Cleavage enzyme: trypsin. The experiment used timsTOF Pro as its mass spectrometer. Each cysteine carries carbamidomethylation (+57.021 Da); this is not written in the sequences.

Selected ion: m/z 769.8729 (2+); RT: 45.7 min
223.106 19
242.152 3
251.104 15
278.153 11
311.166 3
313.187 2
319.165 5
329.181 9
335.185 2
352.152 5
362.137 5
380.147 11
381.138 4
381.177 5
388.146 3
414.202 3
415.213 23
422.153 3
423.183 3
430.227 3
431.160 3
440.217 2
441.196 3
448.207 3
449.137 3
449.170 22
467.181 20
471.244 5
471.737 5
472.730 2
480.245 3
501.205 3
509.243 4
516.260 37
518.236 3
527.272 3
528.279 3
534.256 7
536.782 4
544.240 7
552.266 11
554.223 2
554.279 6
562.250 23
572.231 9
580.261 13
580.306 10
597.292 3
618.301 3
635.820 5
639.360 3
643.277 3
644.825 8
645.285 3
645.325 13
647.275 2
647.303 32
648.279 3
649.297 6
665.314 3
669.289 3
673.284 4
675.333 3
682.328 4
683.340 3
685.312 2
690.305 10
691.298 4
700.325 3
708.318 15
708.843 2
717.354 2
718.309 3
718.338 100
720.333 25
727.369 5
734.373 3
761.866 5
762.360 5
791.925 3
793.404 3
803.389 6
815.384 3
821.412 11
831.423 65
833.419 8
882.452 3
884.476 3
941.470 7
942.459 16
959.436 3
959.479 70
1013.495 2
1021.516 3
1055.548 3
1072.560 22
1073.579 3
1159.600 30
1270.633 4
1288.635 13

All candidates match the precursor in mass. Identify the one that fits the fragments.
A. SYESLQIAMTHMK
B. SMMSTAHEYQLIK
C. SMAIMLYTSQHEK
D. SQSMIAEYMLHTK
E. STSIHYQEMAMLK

Which one? A, SYESLQIAMTHMK. b and y ions matched in the spectrum: 20 for A, 0 for B, 0 for C, 1 for D and 1 for E.

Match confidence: near certain, 99%
Matched peaks: {"a2+": 223.106, "int(LQ)": 242.152, "b2+": 251.104, "y2+": 278.153, "int(QIA)": 313.187, "int(SLQ)": 329.181, "a3+": 352.152, "b3-H2O+": 362.137, "b3+": 380.147, "y3+": 415.213, "int(AMTH)": 441.196, "b4-H2O+": 449.170, "b4+": 467.181, "y8-H2O++": 471.244, "y8-NH3++": 471.737, "y8++": 480.245, "y4+": 516.260, "y9-NH3++": 528.279, "y9++": 536.782, "a5+": 552.266, "b5-H2O+": 562.250, "b5+": 580.261, "y10++": 580.306, "y11-H2O++": 635.820, "y11++": 644.825, "y11++ isotope": 645.325, "y5+": 647.303, "b6-H2O+": 690.305, "b6-NH3+": 691.298, "y6-H2O+": 700.325, "b6+": 708.318, "y12-H2O++": 717.354, "y6+": 718.338, "b7-H2O+": 803.389, "b7+": 821.412, "y7+": 831.423, "y8-H2O+": 941.470, "y8-NH3+": 942.459, "y8+": 959.479, "y9-NH3+": 1055.548, "y9+": 1072.560, "y10+": 1159.600, "y11-H2O+": 1270.633, "y11+": 1288.635}